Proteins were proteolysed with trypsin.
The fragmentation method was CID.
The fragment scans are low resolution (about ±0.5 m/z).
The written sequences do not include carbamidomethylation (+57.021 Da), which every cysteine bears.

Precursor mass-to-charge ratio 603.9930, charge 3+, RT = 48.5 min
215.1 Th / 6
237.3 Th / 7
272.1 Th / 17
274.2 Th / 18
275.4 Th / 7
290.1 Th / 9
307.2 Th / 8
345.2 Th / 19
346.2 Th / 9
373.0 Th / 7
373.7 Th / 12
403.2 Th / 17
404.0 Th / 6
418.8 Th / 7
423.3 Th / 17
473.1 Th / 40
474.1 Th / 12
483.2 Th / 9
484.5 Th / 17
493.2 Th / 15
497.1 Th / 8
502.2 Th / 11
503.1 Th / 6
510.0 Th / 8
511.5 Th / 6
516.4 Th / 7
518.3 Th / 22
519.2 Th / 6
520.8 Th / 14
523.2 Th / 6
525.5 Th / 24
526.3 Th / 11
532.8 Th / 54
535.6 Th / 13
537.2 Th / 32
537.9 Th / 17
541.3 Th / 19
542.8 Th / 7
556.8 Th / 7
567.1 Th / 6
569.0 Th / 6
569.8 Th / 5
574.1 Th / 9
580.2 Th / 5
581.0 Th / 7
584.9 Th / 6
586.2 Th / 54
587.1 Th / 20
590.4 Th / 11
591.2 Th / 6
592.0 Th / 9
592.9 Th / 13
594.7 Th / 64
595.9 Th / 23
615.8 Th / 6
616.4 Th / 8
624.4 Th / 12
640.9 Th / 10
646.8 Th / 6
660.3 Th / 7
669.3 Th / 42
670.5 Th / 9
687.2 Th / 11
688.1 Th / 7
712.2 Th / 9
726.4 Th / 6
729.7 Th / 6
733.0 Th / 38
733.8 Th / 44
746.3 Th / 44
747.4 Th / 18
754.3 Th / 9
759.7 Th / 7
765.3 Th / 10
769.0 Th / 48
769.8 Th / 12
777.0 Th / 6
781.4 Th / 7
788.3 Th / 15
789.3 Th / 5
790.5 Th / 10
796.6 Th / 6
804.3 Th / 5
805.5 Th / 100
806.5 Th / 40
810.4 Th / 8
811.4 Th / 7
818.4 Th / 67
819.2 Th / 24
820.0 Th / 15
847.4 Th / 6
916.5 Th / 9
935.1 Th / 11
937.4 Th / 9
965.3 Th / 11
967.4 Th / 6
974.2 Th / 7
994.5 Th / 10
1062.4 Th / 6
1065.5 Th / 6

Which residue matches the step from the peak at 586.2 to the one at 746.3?
A gap of 160.1 fits cysteine (C) with carbamidomethylation, residue mass 160.0.

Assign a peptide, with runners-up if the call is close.
SIPRPDVAEVCIQAVR
Estimated probability: 0.99

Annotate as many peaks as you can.
805.5: y14++, 818.4: b15++, 586.2: y5+, 532.8: b10++, 769.0: b14++, 733.8: b13++, 746.3: y6+, 669.3: b12++, 473.1: y4+, 587.1: y5+ iso1, 345.2: y3+, 274.2: y2+, 423.3: y7++, 373.7: y6++, 474.1: y4+ iso1, 765.3: b7+, 483.2: b9++, 418.8: b8++

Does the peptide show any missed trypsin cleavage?
None were missed.

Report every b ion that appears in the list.
b7, b8, b9, b10, b12, b13, b14 and b15.

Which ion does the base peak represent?
m/z 805.5 is due to y14++, that is, the last 14 residues (PRPDVAEVCIQAVR), charge 2+.

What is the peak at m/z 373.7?
Ion y6++ is the peak at m/z 373.7: the last 6 residues (CIQAVR), charge 2+.